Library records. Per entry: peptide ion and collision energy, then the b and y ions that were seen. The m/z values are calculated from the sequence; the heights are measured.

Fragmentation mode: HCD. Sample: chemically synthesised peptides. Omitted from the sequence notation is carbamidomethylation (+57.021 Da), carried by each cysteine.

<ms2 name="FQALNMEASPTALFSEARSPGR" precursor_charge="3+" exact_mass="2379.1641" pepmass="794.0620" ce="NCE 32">
<x>165.100 175.119 276.134 322.185 329.193 347.171 416.225 460.255 643.363 646.341 694.868 705.339 738.384 773.902 838.424 903.944 960.965 1006.506 1017.507 1053.026 1119.591 1388.728</x>
<RelativeIntensity>30 7 78 3 7 53 6 3 10 3 33 2 35 70 70 66 100 3 45 90 3 4</RelativeIntensity>
<annotation>"y3^2+" "y1" "b2" "y6^2+" "y3" "b3" "y4" "b4" "y6" "y12^2+" "y13^2+" "b6" "y14^2+" "y15^2+" "y16^2+" "y17^2+" "y18^2+" "y9" "y19^2+" "y20^2+" "y10" "y13"</annotation>
</ms2>

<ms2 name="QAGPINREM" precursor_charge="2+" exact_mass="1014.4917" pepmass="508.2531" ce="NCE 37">
<x>150.058 200.103 257.124 275.126 380.195 433.728 435.202 549.245 662.329 759.382 816.403 887.440</x>
<RelativeIntensity>7 9 2 2 21 11 15 73 41 35 100 25</RelativeIntensity>
<annotation>"y1" "b2" "b3" "y4^2+" "y6^2+" "b8^2+" "y3" "y4" "y5" "y6" "y7" "y8"</annotation>
</ms2>

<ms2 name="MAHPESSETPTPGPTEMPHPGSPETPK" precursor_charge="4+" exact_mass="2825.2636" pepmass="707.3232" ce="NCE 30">
<x>147.113 244.166 340.144 345.213 406.711 435.177 437.197 485.700 502.242 521.249 523.767 534.227 553.600 566.239 571.309 584.751 589.287 619.633 653.271 653.808 658.341 704.332 710.314 715.362 740.303 752.859 781.369 812.415 829.896 869.346 880.420 928.946 949.474 970.393 1046.526 1168.494 1177.567 1306.610 1561.732</x>
<RelativeIntensity>2 16 19 5 11 1 1 4 13 1 3 2 63 4 5 3 3 2 4 3 2 5 2 4 4 26 33 31 100 21 7 4 2 39 19 12 4 1 1</RelativeIntensity>
<annotation>"y1" "y2" "b3" "y3" "y8^2+" "b8^2+" "b4" "b9^2+" "y14^3+" "y15^3+" "y10^2+" "b10^2+" "y16^3+" "b5" "y5" "b11^2+" "y11^2+" "y18^3+" "b6" "y12^2+" "y6" "y13^2+" "b14^2+" "y7" "b7" "y14^2+" "y15^2+" "y8" "y16^2+" "b8" "y17^2+" "y18^2+" "y9" "b9" "y10" "b11" "y11" "y12" "y15"</annotation>
</ms2>

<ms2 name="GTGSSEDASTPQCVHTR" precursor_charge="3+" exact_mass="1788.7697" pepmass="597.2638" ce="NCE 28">
<x>159.076 175.119 276.167 303.130 413.226 449.222 499.745 543.261 578.780 636.294 672.325 700.815 744.331 787.847 816.358 897.436 998.484</x>
<RelativeIntensity>34 14 14 11 18 81 17 12 35 46 18 47 40 25 100 70 14</RelativeIntensity>
<annotation>"b2" "y1" "y2" "b4" "y3" "y7^2+" "y8^2+" "y9^2+" "y10^2+" "y11^2+" "y5" "y12^2+" "y13^2+" "y14^2+" "y15^2+" "y7" "y8"</annotation>
</ms2>

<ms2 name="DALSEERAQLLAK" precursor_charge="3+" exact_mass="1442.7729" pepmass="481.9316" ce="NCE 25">
<x>147.113 187.071 218.150 300.155 331.234 387.187 400.261 464.782 529.304 572.820 613.822 629.362 664.880</x>
<RelativeIntensity>4 15 3 2 1 1 1 7 12 93 2 100 6</RelativeIntensity>
<annotation>"y1" "b2" "y2" "b3" "y3" "b4" "y7^2+" "y8^2+" "y9^2+" "y10^2+" "b11^2+" "y11^2+" "y12^2+"</annotation>
</ms2>

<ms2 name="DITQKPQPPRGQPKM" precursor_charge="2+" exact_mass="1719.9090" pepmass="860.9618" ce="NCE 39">
<x>229.118 278.153 330.166 375.206 455.750 458.225 560.286 568.306 632.353 683.372 716.387 746.906 811.431 813.440 910.493 1038.551 1135.604 1263.699 1346.718 1391.758</x>
<RelativeIntensity>33 3 13 7 2 1 2 3 2 2 3 1 1 4 37 4 100 7 1 1</RelativeIntensity>
<annotation>"b2" "y2" "b3" "y3" "y8^2+" "b4" "y5" "y10^2+" "y11^2+" "b6" "y6" "y13^2+" "b7" "y7" "y8" "y9" "y10" "y11" "b12" "y12"</annotation>
</ms2>

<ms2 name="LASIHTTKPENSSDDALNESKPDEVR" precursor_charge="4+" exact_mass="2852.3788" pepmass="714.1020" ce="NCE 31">
<x>175.119 185.128 272.160 274.187 308.158 372.206 403.230 415.722 480.243 518.257 522.303 537.265 539.798 593.807 594.295 615.310 623.351 629.325 667.971 686.839 724.399 741.365 743.405 744.352 778.035 787.868 798.879 817.726 823.721 830.437 834.397 852.494 860.740 861.416 888.406 890.427 890.939 947.961 959.479 1001.453 1012.482 1073.522</x>
<RelativeIntensity>11 21 19 34 5 3 12 6 3 4 10 14 3 3 5 100 4 11 19 11 3 7 10 9 17 7 15 14 38 19 25 5 4 9 12 18 13 5 5 17 5 11</RelativeIntensity>
<annotation>"y1" "b2" "b3" "y2" "y5^2+" "y6^2+" "y3" "y7^2+" "y8^2+" "y4" "b5" "y9^2+" "b10^2+" "y10^2+" "b17^3+" "y5" "b6" "y11^2+" "y18^3+" "y12^2+" "b7" "b14^2+" "y6" "y13^2+" "y21^3+" "y14^2+" "b15^2+" "b23^3+" "y22^3+" "y7" "b16^2+" "b8" "b24^3+" "y23^3+" "y16^2+" "y24^3+" "b17^2+" "b18^2+" "y8" "y18^2+" "b19^2+" "y9"</annotation>
</ms2>

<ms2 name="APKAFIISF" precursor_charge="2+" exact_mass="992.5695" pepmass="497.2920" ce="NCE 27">
<x>166.086 169.097 253.118 297.192 314.694 366.202 368.229 371.237 414.753 461.773 479.286 515.298 628.382 697.392 741.466 825.487 828.498 922.540</x>
<RelativeIntensity>50 2 100 2 2 4 3 2 5 4 1 7 46 1 52 2 13 1</RelativeIntensity>
<annotation>"y1" "b2" "y2" "b3" "b6^2+" "y3" "b4" "b7^2+" "b8^2+" "y8^2+" "y4" "b5" "b6" "y6" "b7" "y7" "b8" "y8"</annotation>
</ms2>

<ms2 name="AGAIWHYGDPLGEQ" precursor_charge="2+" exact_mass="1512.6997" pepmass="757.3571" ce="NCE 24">
<x>129.066 147.076 200.103 276.119 313.187 333.140 446.225 486.222 499.266 534.749 543.277 591.291 601.267 619.801 636.325 657.809 658.304 684.323 693.328 715.326 721.839 799.389 856.410 878.389 971.437 1015.448 1068.490 1181.574 1201.527 1238.595 1314.611 1367.638 1385.648</x>
<RelativeIntensity>5 100 10 14 8 33 4 1 5 7 45 6 1 14 11 5 5 24 2 2 1 9 5 4 55 7 6 56 14 24 2 42 1</RelativeIntensity>
<annotation>"b2" "y1" "b3" "y2" "b4" "y3" "y4" "b9^2+" "b5" "b10^2+" "y5" "b11^2+" "y10^2+" "b12^2+" "b6" "y11^2+" "y6" "b13^2+" "y12^2+" "y7" "y13^2+" "b7" "b8" "y8" "b9" "y9" "b10" "b11" "y10" "b12" "y11" "b13" "y12"</annotation>
</ms2>

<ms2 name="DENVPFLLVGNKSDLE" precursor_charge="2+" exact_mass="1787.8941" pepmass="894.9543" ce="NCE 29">
<x>148.060 245.077 261.145 359.120 458.188 591.298 666.364 705.341 762.363 815.393 821.428 861.431 928.477 974.515 1087.599 1331.721</x>
<RelativeIntensity>19 39 20 100 23 10 17 6 37 6 8 23 8 21 10 59</RelativeIntensity>
<annotation>"y1" "b2" "y2" "b3" "b4" "y5" "y12^2+" "y6" "y7" "b7" "b15^2+" "y8" "b8" "y9" "y10" "y12"</annotation>
</ms2>

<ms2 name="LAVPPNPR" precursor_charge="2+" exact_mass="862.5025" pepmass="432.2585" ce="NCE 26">
<x>175.119 185.128 242.137 272.172 284.197 290.664 340.198 381.250 386.215 483.267 580.320 679.389 750.426</x>
<RelativeIntensity>1 46 2 2 6 79 6 1 1 23 100 12 5</RelativeIntensity>
<annotation>"y1" "b2" "y4^2+" "y2" "b3" "y5^2+" "y6^2+" "b4" "y3" "y4" "y5" "y6" "y7"</annotation>
</ms2>

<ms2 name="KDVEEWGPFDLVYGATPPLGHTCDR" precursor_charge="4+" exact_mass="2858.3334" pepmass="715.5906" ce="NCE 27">
<x>175.119 244.129 343.198 373.156 394.185 472.240 478.224 482.226 526.751 544.756 551.224 577.275 601.283 602.269 612.793 641.304 658.812 688.283 708.346 722.836 745.305 772.370 787.362 789.877 844.384 858.389 886.425 952.957 955.441 1052.494 1088.505 1153.542 1203.532 1316.616 1415.684 1706.806</x>
<RelativeIntensity>5 1 2 1 1 2 4 6 100 1 2 16 6 16 6 52 14 2 6 71 5 8 8 1 6 1 2 1 9 19 2 1 19 14 11 1</RelativeIntensity>
<annotation>"y1" "b2" "b3" "y6^2+" "b6^2+" "b4" "y8^2+" "y13^3+" "y9^2+" "b9^2+" "y4" "y10^2+" "b5" "b10^2+" "y11^2+" "y12^2+" "b11^2+" "y5" "b12^2+" "y13^2+" "y6" "y14^2+" "b6" "b13^2+" "b7" "y7" "y16^2+" "b17^2+" "y8" "y9" "b9" "y10" "b10" "b11" "b12" "b15"</annotation>
</ms2>

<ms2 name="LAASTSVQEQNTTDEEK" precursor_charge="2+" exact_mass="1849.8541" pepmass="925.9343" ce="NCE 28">
<x>147.113 185.128 256.166 276.155 343.198 405.198 520.225 621.273 630.346 722.320 798.355 833.874 836.363 887.447 964.422 1093.464 1221.523 1320.591 1407.623 1508.671 1595.703</x>
<RelativeIntensity>5 62 44 19 26 13 22 26 10 25 10 9 40 10 36 76 100 63 54 23 16</RelativeIntensity>
<annotation>"y1" "b2" "b3" "y2" "b4" "y3" "y4" "y5" "b7" "y6" "y14^2+" "y15^2+" "y7" "b9" "y8" "y9" "y10" "y11" "y12" "y13" "y14"</annotation>
</ms2>